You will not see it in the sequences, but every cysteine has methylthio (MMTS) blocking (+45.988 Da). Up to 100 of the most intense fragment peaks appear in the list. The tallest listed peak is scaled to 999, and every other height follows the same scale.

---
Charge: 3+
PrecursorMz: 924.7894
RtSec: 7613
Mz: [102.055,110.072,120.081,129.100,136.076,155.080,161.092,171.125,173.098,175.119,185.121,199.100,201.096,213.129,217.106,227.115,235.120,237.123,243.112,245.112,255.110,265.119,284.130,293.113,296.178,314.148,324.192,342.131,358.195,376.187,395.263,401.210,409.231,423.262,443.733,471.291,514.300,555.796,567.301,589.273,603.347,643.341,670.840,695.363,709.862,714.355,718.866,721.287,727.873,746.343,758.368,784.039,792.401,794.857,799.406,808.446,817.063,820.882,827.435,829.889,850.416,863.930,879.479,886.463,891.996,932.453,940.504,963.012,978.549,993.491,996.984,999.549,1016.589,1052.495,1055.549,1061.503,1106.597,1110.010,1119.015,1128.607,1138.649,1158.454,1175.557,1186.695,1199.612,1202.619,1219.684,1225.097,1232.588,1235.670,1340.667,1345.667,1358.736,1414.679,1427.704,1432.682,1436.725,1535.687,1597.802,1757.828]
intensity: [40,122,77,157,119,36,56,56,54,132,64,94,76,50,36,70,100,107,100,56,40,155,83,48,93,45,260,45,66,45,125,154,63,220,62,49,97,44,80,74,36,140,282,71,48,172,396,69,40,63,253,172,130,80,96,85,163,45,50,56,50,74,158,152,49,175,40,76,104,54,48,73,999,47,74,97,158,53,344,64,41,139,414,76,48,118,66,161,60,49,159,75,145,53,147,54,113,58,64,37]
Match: (-17.03)-QLVVLDEEHEGISPDELKDELPER
Probability: 99%
Modified residues: cyclisation to pyroglutamate on the N-terminus
Chemical formula: C120H190N30O45
Error: -1.4 ppm
Observed mass: 2771.346 Da
Assigned peaks: y1+ (175.12), y3+ (401.21), y4+ (514.30), y5+ (643.34), y6+ (758.37), y7+ (886.46), y7++ (443.73), y8+ (999.55), y11+ (1340.67), y11++ (670.84), y12+ (1427.70), y12++ (714.36), y14+ (1597.80), y14++ (799.41), y15++ (863.93), y16++ (932.45), y17++ (996.98), y18++ (1061.50), y19++ (1119.02), y21++ (1225.10), y21+++ (817.06), b3+ (324.19), b4+ (423.26), b10+ (1175.56), b11+ (1232.59), b12+ (1345.67), b13+ (1432.68), y9-H2O++ (555.80), y18-H2O++ (1052.50), y19-H2O++ (1110.01), b13-H2O+ (1414.68), a4+ (395.26), internal PDE (342.13), immonium E (102.06), immonium H (110.07)

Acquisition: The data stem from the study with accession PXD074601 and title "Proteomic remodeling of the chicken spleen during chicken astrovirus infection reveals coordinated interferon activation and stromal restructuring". Source species: Gallus gallus. Digestion of the proteins employed trypsin. Mass spectrometer: Q Exactive.